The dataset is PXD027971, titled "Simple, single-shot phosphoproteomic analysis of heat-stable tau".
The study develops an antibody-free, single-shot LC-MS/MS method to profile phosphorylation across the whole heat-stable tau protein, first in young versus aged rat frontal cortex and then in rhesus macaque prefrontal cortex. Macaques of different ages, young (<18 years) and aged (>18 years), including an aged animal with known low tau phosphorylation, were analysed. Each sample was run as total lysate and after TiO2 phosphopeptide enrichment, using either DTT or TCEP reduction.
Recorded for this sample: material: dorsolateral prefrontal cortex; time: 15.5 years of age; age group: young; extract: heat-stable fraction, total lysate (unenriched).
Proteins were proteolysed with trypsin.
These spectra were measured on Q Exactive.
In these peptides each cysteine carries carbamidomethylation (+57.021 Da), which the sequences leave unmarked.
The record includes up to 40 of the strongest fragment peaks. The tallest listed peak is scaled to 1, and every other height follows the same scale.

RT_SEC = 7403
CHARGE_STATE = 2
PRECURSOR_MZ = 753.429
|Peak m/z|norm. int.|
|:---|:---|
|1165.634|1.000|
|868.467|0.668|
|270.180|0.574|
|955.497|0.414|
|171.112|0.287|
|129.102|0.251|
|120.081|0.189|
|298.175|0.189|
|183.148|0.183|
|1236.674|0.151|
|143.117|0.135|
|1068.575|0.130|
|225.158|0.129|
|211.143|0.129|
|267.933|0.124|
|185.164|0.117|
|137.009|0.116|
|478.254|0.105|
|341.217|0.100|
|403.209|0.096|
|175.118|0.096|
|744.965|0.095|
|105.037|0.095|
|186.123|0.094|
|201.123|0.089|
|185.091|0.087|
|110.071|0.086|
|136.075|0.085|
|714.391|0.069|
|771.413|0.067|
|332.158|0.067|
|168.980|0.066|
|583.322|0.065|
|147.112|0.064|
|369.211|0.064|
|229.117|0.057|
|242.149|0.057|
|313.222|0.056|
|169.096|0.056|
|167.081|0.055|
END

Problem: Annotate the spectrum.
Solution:
143.117	a2
167.081	internal SP-H2O
169.096	internal AP
171.112	b2
175.118	y1
183.148	internal PI-CO
185.091	internal SP
201.123	internal IS
211.143	internal PI
270.180	b3
298.175	internal PIS
313.222	a4
341.217	b4
369.211	internal APIS
403.209	y3
478.254	y9++
583.322	y11++
714.391	y6
771.413	y7
868.467	y8
955.497	y9
1068.575	y10
1165.634	y11
1236.674	y12

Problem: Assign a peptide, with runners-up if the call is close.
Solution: GLVAPISPGPLTPMR [confident]